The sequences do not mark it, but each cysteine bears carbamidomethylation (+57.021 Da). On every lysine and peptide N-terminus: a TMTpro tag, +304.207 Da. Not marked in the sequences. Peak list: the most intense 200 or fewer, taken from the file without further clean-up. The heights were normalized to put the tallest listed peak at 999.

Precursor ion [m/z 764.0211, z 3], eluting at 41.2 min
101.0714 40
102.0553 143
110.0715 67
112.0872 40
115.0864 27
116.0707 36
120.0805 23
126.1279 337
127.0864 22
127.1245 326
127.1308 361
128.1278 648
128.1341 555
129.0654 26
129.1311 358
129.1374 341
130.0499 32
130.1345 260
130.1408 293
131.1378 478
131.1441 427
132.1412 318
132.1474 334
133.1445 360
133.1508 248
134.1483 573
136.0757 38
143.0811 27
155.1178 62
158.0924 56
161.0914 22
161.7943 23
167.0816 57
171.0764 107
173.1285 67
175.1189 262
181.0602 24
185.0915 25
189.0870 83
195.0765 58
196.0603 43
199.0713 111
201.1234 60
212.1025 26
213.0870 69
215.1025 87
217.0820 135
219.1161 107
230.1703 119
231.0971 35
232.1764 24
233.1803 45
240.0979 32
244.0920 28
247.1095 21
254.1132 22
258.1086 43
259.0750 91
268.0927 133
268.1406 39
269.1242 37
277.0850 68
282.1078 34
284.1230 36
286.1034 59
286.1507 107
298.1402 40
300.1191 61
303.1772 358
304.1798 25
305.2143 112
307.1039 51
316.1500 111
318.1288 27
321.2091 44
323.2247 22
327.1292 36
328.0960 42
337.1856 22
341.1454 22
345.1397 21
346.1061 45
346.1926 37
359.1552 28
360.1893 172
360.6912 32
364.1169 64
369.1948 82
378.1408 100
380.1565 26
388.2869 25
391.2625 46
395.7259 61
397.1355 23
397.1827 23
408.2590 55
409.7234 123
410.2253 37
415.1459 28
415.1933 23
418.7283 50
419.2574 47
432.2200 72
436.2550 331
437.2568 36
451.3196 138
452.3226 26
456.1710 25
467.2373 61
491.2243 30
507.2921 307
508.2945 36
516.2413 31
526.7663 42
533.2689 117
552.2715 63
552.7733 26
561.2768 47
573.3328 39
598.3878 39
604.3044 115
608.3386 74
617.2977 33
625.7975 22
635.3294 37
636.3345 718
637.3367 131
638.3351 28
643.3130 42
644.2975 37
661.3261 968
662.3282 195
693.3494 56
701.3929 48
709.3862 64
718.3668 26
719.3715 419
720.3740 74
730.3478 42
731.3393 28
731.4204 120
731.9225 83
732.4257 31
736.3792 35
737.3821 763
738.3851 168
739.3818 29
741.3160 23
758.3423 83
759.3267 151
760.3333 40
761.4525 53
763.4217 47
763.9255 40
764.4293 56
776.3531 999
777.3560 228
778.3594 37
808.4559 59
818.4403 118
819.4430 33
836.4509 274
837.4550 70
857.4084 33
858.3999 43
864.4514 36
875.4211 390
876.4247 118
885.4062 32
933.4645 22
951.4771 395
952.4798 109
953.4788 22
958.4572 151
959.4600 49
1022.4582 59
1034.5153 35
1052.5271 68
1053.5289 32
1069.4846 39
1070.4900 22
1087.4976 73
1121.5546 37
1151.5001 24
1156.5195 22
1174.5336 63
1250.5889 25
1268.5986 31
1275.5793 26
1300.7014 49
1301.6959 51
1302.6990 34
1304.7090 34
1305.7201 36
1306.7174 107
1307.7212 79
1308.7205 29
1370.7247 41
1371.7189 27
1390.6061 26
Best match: MAETVDTSEM(ox)VN(deam)GATEQR - 99%
Chemical formula: C85[13C]7H153N23[15N]2O38S2
Theoretical neutral mass: 2289.0425 Da
Bonds covered: 17 of 17
Protein: Spectrin beta chain, non-erythrocytic 1 (SPTBN1, Q01082)
Species: Homo sapiens
Observed mass: 2289.041 Da
Order not fixed by the main ion series: none
Assignments: imm Q at 101.0714, imm E at 102.0553, imm R-NH3 at 112.0872, reporter at 126.1279, reporter at 127.1245, reporter at 127.1308, reporter at 128.1278, reporter at 128.1341, int. GA at 129.0654, reporter at 129.1311, reporter at 129.1374, reporter at 130.1345, reporter at 130.1408, reporter at 131.1378, reporter at 131.1441, reporter at 132.1412, reporter at 132.1474, reporter at 133.1445, reporter at 133.1508, reporter at 134.1483, y1-NH3 at 158.0924, int. TS-CO at 161.0914, int. TS-H2O at 171.0764, int. TV-CO at 173.1285, y1 at 175.1189, int. TS at 189.0870, int. DT-H2O at 199.0713, int. TV at 201.1234, int. ET-H2O at 213.0870, int. VD at 215.1025, int. DT at 217.0820, int. M(ox)V-CO at 219.1161, int. ET at 231.0971, int. EQ-H2O at 240.0979, int. N(deam)GA at 244.0920, int. M(ox)V at 247.1095, int. EQ at 258.1086, int. EM(ox)-H2O at 259.0750, int. EM(ox) at 277.0850, y2-NH3 at 286.1507, int. TVD-H2O at 298.1402, int. TSE-H2O at 300.1191, y2 at 303.1772, y2 isotope at 304.1798, whole tag at 305.2143, int. TVD at 316.1500, int. TSE at 318.1288, int. TEQ-H2O at 341.1454, int. N(deam)GAT at 345.1397, int. SEM(ox)-H2O at 346.1061, int. TEQ at 359.1552, int. SEM(ox) at 364.1169, a1 at 408.2590, y3-NH3 at 415.1933, y3 at 432.2200, b1 at 436.2550, b1 isotope at 437.2568, b2 at 507.2921, b2 isotope at 508.2945, y4-NH3 at 516.2413, y4 at 533.2689, y5 at 604.3044, a3 at 608.3386, b3 at 636.3345, b3 isotope at 637.3367, b3 2nd isotope at 638.3351, y6-H2O at 643.3130, y6-NH3 at 644.2975, y6 at 661.3261, y6 isotope at 662.3282, a4 at 709.3862, b4-H2O at 719.3715, b4-H2O isotope at 720.3740, b4 at 737.3821, b4 isotope at 738.3851, b4 2nd isotope at 739.3818, precursor-NH3(3+) at 758.3423, y7-NH3 at 759.3267, y7-NH3 isotope at 760.3333, y7 at 776.3531, y7 isotope at 777.3560, y7 2nd isotope at 778.3594, a5 at 808.4559, b5-H2O at 818.4403, b5-H2O isotope at 819.4430, b5 at 836.4509, b5 isotope at 837.4550, y8-H2O at 857.4084, y8-NH3 at 858.3999, y8 at 875.4211, y8 isotope at 876.4247, b6-H2O at 933.4645, b6 at 951.4771, b6 isotope at 952.4798, b6 2nd isotope at 953.4788, y9-CH4SO at 958.4572, y9-CH4SO isotope at 959.4600, y9 at 1022.4582, b7-H2O at 1034.5153, b7 at 1052.5271, b7 isotope at 1053.5289, y10-CH4SO at 1087.4976, b8-H2O at 1121.5546, y10 at 1151.5001, y11-CH4SO at 1174.5336, b9-H2O at 1250.5889, b9 at 1268.5986, y12-CH4SO at 1275.5793, y13-CH4SO at 1390.6061

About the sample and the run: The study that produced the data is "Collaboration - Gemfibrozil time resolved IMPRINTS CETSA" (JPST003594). Species: Homo sapiens. Recorded for this sample: strain: PC3; fraction: 18. The digestion used trypsin. Data were collected with HCD fragmentation on Q Exactive.